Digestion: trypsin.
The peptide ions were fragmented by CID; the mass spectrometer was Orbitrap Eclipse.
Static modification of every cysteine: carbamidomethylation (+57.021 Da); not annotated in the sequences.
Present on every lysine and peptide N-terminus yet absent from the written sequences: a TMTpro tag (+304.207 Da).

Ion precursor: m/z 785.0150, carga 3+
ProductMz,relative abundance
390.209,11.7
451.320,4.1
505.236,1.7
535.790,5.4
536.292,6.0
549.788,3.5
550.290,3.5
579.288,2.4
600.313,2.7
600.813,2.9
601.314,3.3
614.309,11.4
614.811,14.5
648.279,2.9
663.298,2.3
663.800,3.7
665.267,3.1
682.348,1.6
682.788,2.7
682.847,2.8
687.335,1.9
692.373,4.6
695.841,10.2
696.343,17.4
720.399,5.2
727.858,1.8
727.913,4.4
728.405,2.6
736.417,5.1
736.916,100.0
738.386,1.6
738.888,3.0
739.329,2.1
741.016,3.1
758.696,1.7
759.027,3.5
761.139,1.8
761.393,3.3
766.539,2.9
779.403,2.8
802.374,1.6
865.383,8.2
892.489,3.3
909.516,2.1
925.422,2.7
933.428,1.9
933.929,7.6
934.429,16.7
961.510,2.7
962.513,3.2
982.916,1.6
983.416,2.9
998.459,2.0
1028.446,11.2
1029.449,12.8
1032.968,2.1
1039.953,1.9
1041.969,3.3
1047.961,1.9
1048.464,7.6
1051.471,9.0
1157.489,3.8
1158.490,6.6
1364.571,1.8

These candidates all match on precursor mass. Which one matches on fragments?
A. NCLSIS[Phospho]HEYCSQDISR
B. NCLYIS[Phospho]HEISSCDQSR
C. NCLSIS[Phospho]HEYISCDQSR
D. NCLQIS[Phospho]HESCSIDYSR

Chosen: C (NCLSIS[Phospho]HEYISCDQSR).

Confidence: 99%
What each peak is: [(390.209, "y3"), (505.236, "y4"), (665.267, "y5"), (865.383, "y7"), (1028.446, "y8"), (1157.489, "y9"), (579.288, "b2"), (692.373, "b3"), (779.403, "b4"), (892.489, "b5"), (663.298, "b8 2+"), (761.393, "b4-H2O"), (961.510, "b6-H3PO4"), (549.788, "b7-H3PO4 2+"), (614.309, "b8-H3PO4 2+"), (695.841, "b9-H3PO4 2+"), (933.428, "b13-H3PO4 2+"), (550.290, "b7-H3PO4 2+ iso1"), (614.811, "b8-H3PO4 2+ iso1"), (962.513, "b6-H3PO4 iso1"), (1029.449, "y8 iso1")]